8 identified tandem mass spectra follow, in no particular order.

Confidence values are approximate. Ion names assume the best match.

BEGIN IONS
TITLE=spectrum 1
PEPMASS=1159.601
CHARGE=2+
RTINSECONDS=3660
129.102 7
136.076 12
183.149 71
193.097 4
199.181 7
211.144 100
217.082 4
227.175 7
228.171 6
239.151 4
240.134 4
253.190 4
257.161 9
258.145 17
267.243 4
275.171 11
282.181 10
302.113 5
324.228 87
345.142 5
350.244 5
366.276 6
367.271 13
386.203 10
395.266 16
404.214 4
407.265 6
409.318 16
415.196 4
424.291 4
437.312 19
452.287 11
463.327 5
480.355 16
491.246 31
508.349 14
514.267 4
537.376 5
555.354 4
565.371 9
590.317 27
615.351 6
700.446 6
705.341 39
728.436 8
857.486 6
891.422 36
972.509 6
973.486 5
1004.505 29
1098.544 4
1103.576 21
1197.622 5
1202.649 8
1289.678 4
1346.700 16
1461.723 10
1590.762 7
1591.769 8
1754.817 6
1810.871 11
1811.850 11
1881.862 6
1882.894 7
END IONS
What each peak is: y2 +QK at 275.171, y3 +E at 404.214, y4 +S at 491.246, y5 +V at 590.317, y6 +D at 705.341, y7 +W at 891.422, y8 +L at 1004.505, y9 +V at 1103.576, y10 +V at 1202.649, y11 +S at 1289.678, y12 +G at 1346.700, y13 +D at 1461.723, y14 +E at 1590.762, b2 +PL at 211.144, b3 +L at 324.228, b4 +L at 437.312, b5 +A at 508.349, b6 +G at 565.371, b7 +Y at 728.436, b8 +E at 857.486, b9 +D at 972.509, y1-18 at 129.102, y2-18 at 257.161, y2-17 at 258.145, y3-18 at 386.203, b11-18 at 1098.544, b12-18 at 1197.622, a2 at 183.149, a4 at 409.318, a5 at 480.355, a6 at 537.376, internal LL-28 at 199.181, internal SE at 217.082, internal LL at 227.175, internal WD at 302.113, internal SEQ at 345.142, internal LWD at 415.196, internal VLWD at 514.267, immonium Y at 136.076, y14 iso1 at 1591.769
Candidates, best first:
1) PLLLAGYEDGSVVLWDVSEQK - 99%
Calculated monoisotopic mass: 2317.1842 Da
Taxon: Homo sapiens

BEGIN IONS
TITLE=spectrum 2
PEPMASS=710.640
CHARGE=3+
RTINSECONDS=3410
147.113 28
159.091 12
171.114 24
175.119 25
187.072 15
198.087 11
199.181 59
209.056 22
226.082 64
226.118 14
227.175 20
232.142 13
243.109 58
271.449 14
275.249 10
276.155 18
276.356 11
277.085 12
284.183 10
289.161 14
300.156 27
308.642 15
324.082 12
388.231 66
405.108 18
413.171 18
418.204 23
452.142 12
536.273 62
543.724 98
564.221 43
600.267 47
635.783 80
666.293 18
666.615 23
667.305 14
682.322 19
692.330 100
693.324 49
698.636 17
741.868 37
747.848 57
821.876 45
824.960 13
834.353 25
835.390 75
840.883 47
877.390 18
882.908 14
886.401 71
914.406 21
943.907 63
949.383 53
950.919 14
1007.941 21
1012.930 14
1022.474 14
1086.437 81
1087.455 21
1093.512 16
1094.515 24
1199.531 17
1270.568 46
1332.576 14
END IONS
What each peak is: y1 +R at 175.119, y2 +N at 289.161, y3 +V at 388.231, y7 at 834.353, y8 +D at 949.383, y9 +H at 1086.437, y9(2+) at 543.724, y10 +L at 1199.531, y10(2+) at 600.267, y11 +A at 1270.568, y11(2+) at 635.783, y12(2+) +I at 692.330, y13(2+) +V at 741.868, y14(2+) +C(cam) at 821.876, y15(2+) +E at 886.401, y16(2+) +D at 943.907, y17(2+) +Q at 1007.941, b2 +NQ at 243.109, y15-18(2+) at 877.390, b2-17 at 226.082, internal DEC(cam) at 405.108
Candidates, best first:
1) NQDEC(cam)VIALHDC(cam)NGDVNR selected as M+1 - 90%
Calculated monoisotopic mass: 2127.9062 Da
Taxon: Homo sapiens

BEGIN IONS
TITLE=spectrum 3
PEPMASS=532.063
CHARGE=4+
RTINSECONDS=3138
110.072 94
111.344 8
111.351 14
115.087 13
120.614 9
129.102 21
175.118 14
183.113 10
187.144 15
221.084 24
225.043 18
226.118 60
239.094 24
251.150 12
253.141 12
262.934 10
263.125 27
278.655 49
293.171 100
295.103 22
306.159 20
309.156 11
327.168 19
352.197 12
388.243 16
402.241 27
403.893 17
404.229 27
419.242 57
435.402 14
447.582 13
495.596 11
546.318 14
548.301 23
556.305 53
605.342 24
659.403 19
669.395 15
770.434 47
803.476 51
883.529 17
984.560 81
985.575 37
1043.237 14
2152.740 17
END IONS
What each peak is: y1 +R at 175.118, y2 +M at 306.159, y3 +L at 419.242, y4 +H at 556.305, y4(2+) at 278.655, y5 +I at 669.395, y6 +T at 770.434, y7 +L at 883.529, y8 +T at 984.560, y10(2+) +PQ at 605.342, y10(3+) at 403.893, b7 at 803.476, b7(2+) at 402.241, y9-17(2+) at 548.301, a2 at 183.113, internal PQ at 226.118, internal HL at 251.150, internal PQT-18 at 309.156, internal PQT at 327.168, internal LTH at 352.197, immonium H at 110.072
Candidates, best first:
1) (pyro)-QVLKLTHLPQTLTIHLMR - 99%
Calculated monoisotopic mass: 2124.2242 Da
Taxon: Homo sapiens

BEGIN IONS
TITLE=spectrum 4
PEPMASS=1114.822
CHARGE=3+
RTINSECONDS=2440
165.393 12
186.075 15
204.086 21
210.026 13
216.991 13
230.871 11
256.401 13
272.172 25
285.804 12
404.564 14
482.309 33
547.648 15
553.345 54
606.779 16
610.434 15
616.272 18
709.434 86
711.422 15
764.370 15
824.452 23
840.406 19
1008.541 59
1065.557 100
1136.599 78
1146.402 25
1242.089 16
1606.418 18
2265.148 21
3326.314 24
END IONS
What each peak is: y2 +PR at 272.172, y4 +PL at 482.309, y5 +A at 553.345, y7 +GV at 709.434, y8 +N(deam) at 824.452, y10 +PS at 1008.541, y11 +G at 1065.557, y12 +A at 1136.599, y18(2+) at 840.406
Candidates, best first:
1) EDETSDGQASGEQEEAGPSSSQAGPSN(deam)GVAPLPR - 90%
Calculated monoisotopic mass: 3341.4404 Da
Taxon: Homo sapiens

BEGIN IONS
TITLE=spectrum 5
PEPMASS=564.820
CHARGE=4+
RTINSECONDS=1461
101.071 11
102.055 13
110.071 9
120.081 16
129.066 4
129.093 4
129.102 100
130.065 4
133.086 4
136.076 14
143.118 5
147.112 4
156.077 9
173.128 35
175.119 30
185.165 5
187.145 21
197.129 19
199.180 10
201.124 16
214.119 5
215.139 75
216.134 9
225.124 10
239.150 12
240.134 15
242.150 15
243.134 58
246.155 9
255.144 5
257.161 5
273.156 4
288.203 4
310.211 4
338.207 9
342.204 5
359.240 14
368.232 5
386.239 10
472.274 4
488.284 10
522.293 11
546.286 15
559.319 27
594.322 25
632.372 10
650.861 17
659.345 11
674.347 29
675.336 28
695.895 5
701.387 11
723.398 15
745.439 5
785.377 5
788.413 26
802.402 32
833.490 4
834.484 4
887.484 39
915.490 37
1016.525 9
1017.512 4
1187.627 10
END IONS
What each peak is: y1 +R at 175.119, y2 +A at 246.155, y3 +I at 359.240, y4 +E at 488.284, y5 +A at 559.319, y6 +D at 674.347, y7 +Q at 802.402, y8 +L at 915.490, y9(2+) +K at 522.293, y11 +GS at 1187.627, y11(2+) at 594.322, y12(2+) +I at 650.861, y13(2+) +T at 701.387, b2 +EL at 243.134, y7-17 at 785.377, b2-18 at 225.124, b3-18 at 338.207, b6-18 at 723.398, a1 at 102.055, a2 at 215.139, internal SK at 216.134, internal IQ at 242.150, internal GSK-18 at 255.144, internal QK at 257.161, internal GSK at 273.156, internal IGSK at 386.239, internal KELT at 472.274, immonium Q at 101.071
Candidates, best first:
1) ELIQKELTIGSKLQDAEIAR selected as M+1 - 90%
Calculated monoisotopic mass: 2254.2533 Da
Taxon: Homo sapiens

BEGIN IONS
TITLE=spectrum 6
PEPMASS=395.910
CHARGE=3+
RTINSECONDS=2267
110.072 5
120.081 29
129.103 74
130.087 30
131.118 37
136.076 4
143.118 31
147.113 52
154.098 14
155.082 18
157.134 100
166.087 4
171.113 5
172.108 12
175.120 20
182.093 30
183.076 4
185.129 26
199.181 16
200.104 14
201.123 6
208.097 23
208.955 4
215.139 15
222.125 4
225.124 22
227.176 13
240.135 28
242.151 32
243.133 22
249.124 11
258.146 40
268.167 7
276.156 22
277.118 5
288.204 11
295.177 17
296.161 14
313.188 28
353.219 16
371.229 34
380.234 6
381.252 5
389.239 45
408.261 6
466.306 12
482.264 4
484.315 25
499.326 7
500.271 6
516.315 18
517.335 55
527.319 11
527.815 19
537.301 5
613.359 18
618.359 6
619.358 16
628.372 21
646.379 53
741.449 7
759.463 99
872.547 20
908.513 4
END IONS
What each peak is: y1 +K at 147.113, y2 +E at 276.156, y3 +L at 389.239, y4 +K at 517.335, y5 +E at 646.379, y6 +L at 759.463, y6(2+) at 380.234, y7 +I at 872.547, b2 +IQ at 242.151, b3 +A at 313.188, y1-18 at 129.103, y1-17 at 130.087, y2-18 at 258.146, y3-18 at 371.229, y4-18 at 499.326, y5-18 at 628.372, y6-18 at 741.449, y9-18(2+) at 527.319, y9-17(2+) at 527.815, b2-17 at 225.124, b3-18 at 295.177, b3-17 at 296.161, b4-18 at 408.261, internal AI-28 at 157.134, internal QA-28 at 172.108, internal AI at 185.129, internal IL-28 at 199.181, internal QA at 200.104, internal LE-28 at 215.139, internal IL at 227.176, internal LE at 243.133, internal ILEK at 484.315, internal EKLE at 500.271
Candidates, best first:
1) IQAILEKLEK selected as M+1 - 90%
Calculated monoisotopic mass: 1183.7176 Da
Taxon: Homo sapiens

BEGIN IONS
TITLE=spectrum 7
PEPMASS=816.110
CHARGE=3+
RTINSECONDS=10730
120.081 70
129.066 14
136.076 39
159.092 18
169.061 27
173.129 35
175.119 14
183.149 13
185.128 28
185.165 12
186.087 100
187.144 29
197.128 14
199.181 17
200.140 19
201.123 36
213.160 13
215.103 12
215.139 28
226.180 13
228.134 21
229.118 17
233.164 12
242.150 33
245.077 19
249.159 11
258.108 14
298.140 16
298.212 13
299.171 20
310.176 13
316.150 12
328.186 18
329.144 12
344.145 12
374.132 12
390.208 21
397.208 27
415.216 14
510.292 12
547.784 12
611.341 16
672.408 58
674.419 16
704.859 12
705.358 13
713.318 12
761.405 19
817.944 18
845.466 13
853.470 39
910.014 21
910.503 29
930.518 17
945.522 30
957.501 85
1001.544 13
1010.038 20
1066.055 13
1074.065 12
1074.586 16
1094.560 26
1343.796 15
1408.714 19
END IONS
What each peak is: y1 +R at 175.119, y3 +TN at 390.208, y8 at 957.501, y9 +H at 1094.560, y9(2+) at 547.784, y12 +NSL at 1408.714, y12(2+) at 704.859, y13(2+) +I at 761.405, y14(2+) +L at 817.944, y15(2+) +A at 853.470, y16(2+) +I at 910.014, y17(2+) +A at 945.522, y18(2+) +E at 1010.038, y19(2+) +Q at 1074.065, b2 +GQ at 186.087, b3 +I at 299.171, y18-17(2+) at 1001.544, b2-17 at 169.061, internal IAL at 298.212, internal QEA at 329.144, y12(2+) iso1 at 705.358
Candidates, best first:
1) GQIQEAIALINSLHPELLDTNR selected as M+1 - 90%
Calculated monoisotopic mass: 2444.3023 Da
Taxon: Homo sapiens

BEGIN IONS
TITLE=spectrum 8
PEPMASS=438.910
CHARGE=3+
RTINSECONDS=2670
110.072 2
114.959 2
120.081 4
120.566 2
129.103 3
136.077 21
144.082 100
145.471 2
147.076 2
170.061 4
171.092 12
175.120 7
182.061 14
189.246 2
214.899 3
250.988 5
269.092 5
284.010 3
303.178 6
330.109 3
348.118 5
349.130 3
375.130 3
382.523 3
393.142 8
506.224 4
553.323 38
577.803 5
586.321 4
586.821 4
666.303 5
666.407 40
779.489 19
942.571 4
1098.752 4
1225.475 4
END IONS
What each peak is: y1 +R at 175.120, y2 +Q at 303.178, y4 +IH at 553.323, y5 +L at 666.407, y6 +L at 779.489, immonium H at 110.072, immonium Y at 136.077
Candidates, best first:
1) (ac)-RSSYLLIHQR - 90%
Calculated monoisotopic mass: 1313.7204 Da
Taxon: Homo sapiens

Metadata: In terms of species, the sample is from Homo sapiens. Protein digestion was performed with trypsin. Fragmentation was done with HCD.